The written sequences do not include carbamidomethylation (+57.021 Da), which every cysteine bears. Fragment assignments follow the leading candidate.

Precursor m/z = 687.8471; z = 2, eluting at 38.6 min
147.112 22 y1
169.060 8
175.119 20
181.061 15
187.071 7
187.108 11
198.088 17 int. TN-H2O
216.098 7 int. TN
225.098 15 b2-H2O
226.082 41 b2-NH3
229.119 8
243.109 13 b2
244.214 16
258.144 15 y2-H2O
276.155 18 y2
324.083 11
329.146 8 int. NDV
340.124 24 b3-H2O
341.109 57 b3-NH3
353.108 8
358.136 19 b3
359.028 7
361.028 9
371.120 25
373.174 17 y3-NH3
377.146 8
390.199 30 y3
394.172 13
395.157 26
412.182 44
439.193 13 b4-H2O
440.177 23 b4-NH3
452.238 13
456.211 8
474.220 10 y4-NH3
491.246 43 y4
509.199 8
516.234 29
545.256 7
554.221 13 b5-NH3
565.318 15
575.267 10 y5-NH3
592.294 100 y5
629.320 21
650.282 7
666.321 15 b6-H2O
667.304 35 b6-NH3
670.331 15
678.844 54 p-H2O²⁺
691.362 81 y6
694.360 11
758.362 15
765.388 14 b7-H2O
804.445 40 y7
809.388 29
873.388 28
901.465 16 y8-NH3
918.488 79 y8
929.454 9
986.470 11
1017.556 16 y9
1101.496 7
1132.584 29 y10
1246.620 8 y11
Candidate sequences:
* QNDVNLVTTNEK [almost certain, 99%]
Modified residues: none; Theoretical neutral mass: 1373.6787 Da; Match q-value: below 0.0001; Taxon: Entamoeba histolytica

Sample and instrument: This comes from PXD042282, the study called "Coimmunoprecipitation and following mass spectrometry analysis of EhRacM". Organism: Entamoeba histolytica HM-1:IMSS. Conditions of this sample: strain: HM-1:IMSS; material: trophozoites; genotype: HA-EhRacM overexpression; treatment: DSP crosslinking; medium: BIS medium; extract: anti-HA co-immunoprecipitation eluate. The protease here was trypsin. MS/MS acquired on Orbitrap Fusion Lumos.